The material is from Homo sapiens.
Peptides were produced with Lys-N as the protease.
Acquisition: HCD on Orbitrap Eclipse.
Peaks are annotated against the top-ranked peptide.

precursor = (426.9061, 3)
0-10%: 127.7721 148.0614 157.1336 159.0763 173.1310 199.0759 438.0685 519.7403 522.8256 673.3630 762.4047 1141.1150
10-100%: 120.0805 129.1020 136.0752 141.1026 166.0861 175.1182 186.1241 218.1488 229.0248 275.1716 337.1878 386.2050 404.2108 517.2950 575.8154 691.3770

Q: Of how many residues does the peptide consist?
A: Peptide length = 13 residues.

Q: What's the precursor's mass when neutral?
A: 1277.696 Da, obtained as 3 × (m/z − 1.00728).

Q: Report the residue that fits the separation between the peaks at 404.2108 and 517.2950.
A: The match is leucine or isoleucine (L/I): gap 113.0842, residue mass 113.0841.

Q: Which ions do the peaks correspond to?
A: 275.1716 (y3) | 404.2108 (y4) | 386.2050 (y4-H2O) | 517.2950 (y5) | 575.8154 (y12(2+)) | 136.0752 (Y immonium) | 691.3770 (b7) | 337.1878 (b7-H2O(2+)) | 218.1488 (y2) | 762.4047 (b8) | 673.3630 (b7-H2O)

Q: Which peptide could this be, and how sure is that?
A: KIYAGTGALEGKA (almost certain)

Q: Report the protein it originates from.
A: Synaptojanin-1 (SYNJ1, O43426), residues 438 to 450.